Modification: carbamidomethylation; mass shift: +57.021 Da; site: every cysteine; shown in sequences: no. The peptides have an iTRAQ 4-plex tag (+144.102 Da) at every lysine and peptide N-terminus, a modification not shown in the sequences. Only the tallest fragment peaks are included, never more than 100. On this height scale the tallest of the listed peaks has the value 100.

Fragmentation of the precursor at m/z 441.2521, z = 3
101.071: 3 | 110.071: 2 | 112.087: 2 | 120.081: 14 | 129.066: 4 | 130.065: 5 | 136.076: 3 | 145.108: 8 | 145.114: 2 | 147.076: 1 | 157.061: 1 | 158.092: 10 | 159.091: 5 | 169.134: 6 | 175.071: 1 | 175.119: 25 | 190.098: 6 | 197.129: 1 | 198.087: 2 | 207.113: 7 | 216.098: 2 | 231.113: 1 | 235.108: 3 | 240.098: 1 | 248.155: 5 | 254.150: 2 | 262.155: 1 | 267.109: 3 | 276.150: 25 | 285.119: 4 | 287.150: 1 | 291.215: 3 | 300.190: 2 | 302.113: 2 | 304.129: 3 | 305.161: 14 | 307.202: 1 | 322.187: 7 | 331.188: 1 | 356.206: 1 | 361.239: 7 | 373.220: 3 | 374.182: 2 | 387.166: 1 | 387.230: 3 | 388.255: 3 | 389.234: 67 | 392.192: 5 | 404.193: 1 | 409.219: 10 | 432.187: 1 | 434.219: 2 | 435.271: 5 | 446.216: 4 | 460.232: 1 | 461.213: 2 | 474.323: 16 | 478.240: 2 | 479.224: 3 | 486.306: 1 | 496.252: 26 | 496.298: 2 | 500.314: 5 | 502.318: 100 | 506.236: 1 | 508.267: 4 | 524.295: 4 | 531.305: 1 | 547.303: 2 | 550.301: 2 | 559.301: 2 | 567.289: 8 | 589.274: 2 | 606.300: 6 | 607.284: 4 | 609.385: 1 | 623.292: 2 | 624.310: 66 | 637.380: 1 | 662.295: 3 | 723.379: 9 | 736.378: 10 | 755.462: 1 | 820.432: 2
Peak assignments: y1 +R = 175.12, y2 +F = 322.19, y3 +S = 409.22, y4 +S = 496.25, y5 +A = 567.29, y6 +G = 624.31, y7 +V = 723.38, y8 +P = 820.43, b1 +M = 276.15, b2 +I = 389.23, b3 +L = 502.32, b6 +PVG = 755.46, y1-NH3 = 158.09, y2-NH3 = 305.16, y3-NH3 = 392.19, y4-H2O = 478.24, y4-NH3 = 479.22, y6-H2O = 606.30, y6-NH3 = 607.28, a1 = 248.16, a2 = 361.24, a3 = 474.32, internal GA-CO = 101.07, internal GA = 129.07, internal SS-CO = 147.08, internal SS-H2O = 157.06, internal PV-CO = 169.13, internal SS = 175.07, internal PV = 197.13, internal GAS-H2O = 198.09, internal SF-CO = 207.11, internal GAS = 216.10, internal SF = 235.11, internal PVG = 254.15, Imm-R-NH3 = 112.09, Imm-F = 120.08, tag ion = 145.11
Proposed sequence: MILPVGASSFR
Match confidence: 99%
Other contenders: none close
Modifications: only the fixed ones
Calculated mass: 1320.7346 Da
Bond coverage: 10 of 10
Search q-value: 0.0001
Cleavage: one end was not made by the enzyme
Residues whose order the peaks leave open: none

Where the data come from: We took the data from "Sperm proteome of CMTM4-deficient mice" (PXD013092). The biological source of the sample is Mus musculus. Sample details: material: sperm; itraq mix: Cmtm4 knockout and wild type. The proteins had been digested by trypsin. Recorded on Q Exactive.